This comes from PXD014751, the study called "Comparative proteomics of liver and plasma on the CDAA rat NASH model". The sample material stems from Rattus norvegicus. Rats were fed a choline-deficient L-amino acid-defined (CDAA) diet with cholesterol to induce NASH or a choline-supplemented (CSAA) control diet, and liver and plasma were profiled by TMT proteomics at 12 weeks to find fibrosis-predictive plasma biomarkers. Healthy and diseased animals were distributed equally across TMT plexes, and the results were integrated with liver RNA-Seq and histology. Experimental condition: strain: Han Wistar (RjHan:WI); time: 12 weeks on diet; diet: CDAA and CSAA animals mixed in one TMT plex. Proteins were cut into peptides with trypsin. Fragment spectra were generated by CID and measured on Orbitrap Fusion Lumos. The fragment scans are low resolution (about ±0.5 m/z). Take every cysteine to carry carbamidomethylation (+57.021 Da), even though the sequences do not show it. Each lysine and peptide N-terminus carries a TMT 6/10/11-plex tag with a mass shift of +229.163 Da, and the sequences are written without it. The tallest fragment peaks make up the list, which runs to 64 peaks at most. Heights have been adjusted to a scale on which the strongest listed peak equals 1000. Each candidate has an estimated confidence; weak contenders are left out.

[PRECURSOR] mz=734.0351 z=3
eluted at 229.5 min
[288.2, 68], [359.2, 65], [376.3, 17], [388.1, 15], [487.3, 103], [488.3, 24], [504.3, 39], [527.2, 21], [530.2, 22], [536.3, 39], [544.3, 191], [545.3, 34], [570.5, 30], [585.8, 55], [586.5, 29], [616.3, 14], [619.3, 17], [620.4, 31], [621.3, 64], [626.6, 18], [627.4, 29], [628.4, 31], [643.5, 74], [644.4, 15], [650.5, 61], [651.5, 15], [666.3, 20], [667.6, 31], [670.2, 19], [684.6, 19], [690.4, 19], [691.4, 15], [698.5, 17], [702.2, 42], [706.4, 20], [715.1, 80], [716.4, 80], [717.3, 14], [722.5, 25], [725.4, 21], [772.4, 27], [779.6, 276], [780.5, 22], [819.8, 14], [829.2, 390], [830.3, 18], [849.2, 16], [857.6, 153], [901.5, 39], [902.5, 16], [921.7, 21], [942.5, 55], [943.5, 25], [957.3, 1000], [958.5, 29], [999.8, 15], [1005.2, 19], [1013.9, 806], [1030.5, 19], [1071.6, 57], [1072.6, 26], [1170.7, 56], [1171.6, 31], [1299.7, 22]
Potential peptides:
* DSAYLYEVEEEVGQAIR: 99%
Formula: C94[13C]4H151N22[15N]O34
Theoretical neutral mass: 2199.0898 Da
Explained intensity: 81%
Cleavages seen: 12 of 16
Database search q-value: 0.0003
Neutral mass: 2199.083 Da
Cleavage: one end was not made by the enzyme
Assigned peaks: {"288.2": "y2", "359.2": "y3", "487.3": "y4", "488.3": "y4 isotope", "544.3": "y5", "545.3": "y5 isotope", "585.8": "b8^2+", "643.5": "y6", "644.4": "y6 isotope", "650.5": "b9^2+", "666.3": "b4", "715.1": "b10^2+", "772.4": "y7", "779.6": "b11^2+ or b5", "829.2": "b12^2+", "857.6": "b13^2+", "901.5": "y8", "902.5": "y8 isotope", "942.5": "b6", "943.5": "b6 isotope", "957.3": "b15^2+", "1013.9": "b16^2+", "1030.5": "y9", "1071.6": "b7", "1072.6": "b7 isotope", "1170.7": "b8", "1171.6": "b8 isotope", "1299.7": "b9"}